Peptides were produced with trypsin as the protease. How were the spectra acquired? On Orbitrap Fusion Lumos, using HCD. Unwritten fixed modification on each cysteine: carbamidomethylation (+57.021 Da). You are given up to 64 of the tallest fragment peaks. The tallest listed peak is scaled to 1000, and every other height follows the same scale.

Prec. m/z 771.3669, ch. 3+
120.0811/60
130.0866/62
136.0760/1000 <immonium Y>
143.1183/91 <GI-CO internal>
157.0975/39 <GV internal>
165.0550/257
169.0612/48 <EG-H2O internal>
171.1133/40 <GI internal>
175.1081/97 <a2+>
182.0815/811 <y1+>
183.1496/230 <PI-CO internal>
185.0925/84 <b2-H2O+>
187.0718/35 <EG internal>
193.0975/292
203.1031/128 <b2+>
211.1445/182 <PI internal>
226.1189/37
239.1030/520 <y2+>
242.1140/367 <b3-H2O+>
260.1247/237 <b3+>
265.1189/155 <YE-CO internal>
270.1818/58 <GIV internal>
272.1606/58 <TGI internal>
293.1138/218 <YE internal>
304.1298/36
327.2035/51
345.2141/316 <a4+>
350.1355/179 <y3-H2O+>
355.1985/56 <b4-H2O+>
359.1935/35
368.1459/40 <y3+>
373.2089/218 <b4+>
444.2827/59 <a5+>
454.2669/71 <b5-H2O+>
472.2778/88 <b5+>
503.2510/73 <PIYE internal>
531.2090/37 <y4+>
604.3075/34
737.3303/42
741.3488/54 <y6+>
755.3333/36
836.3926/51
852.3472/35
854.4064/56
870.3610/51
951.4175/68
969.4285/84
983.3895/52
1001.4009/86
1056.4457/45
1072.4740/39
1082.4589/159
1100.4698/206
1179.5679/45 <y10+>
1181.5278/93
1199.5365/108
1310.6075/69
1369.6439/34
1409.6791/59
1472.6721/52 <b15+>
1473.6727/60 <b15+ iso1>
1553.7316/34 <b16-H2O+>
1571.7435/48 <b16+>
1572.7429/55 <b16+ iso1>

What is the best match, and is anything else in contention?
1. TTGIVMDSGDGVTHTVPIYEGY: secure, 99%

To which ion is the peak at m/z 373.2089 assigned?
m/z 373.2089, ion b4+, the first 4 residues (TTGI), charge 1+.

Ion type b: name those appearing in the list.
b2, b3, b4, b5, b15 and b16.

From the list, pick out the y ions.
y1, y2, y3, y4, y6 and y10.